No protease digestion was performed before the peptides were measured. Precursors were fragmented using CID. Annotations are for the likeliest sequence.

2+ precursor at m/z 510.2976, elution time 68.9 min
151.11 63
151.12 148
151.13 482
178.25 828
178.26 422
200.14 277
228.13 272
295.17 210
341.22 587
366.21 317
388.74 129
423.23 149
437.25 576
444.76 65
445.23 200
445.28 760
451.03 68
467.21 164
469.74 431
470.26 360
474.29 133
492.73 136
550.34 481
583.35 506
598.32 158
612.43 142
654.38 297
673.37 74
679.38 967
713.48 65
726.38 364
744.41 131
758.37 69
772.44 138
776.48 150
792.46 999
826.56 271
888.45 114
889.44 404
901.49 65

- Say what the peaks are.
  200.14 = a2; 228.13 = b2; 341.22 = b3; 366.21 = y3; 437.25 = y4; 470.26 = b4; 550.34 = y5; 583.35 = b5; 654.38 = b6; 679.38 = y6; 792.46 = y7

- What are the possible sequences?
  NLLEIAPHL
Match confidence: 0.99
Close rivals: none in contention

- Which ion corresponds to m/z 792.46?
  m/z 792.46 is y7: the last 7 residues (LEIAPHL), charge 1+.